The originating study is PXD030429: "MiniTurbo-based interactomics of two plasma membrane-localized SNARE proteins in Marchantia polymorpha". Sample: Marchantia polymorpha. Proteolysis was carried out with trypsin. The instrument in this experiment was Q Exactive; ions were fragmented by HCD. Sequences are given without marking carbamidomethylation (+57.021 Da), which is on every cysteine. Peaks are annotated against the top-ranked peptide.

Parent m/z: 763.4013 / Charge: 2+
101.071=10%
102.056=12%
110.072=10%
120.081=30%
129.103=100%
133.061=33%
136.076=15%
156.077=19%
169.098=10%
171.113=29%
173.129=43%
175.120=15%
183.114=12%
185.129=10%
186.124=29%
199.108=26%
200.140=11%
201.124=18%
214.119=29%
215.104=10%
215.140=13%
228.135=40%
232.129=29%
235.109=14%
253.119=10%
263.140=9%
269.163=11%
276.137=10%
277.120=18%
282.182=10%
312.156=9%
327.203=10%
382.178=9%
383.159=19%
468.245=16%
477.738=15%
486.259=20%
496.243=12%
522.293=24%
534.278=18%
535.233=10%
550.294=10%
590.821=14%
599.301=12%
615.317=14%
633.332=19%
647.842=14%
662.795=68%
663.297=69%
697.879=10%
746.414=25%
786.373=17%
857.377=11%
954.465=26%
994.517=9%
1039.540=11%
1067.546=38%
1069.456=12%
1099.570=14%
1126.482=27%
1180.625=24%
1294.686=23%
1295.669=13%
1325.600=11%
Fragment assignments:
- Imm-E, 102.056
- y1, 133.061
- a2, 173.129
- b2-18, 183.114
- b2, 201.124
- y2-18, 214.119
- y2-17, 215.104
- y2, 232.129
- int PAI, 282.182
- b3-18, 312.156
- int LNV, 327.203
- b9(2+), 477.738
- b10(2+), 534.278
- b11(2+), 590.821
- b12(2+), 647.842
- b7, 786.373
- b9, 954.465
- b10, 1067.546
- b11, 1180.625
- b12, 1294.686
Top candidate: LSENADRPAILNVN, 99%
Calculated mass: 1524.7896 Da
Error: -1.0 ppm
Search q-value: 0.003
Protein: Serine decarboxylase (AXG93_1420s1010, A0A176VWP5)
Location: 262-275
Species: Marchantia polymorpha
Precursor neutral mass: 1524.788 Da
Peptide ends: one end was not made by the enzyme
Order not fixed by the main ion series: L1-S2, E3-R7, P8-A9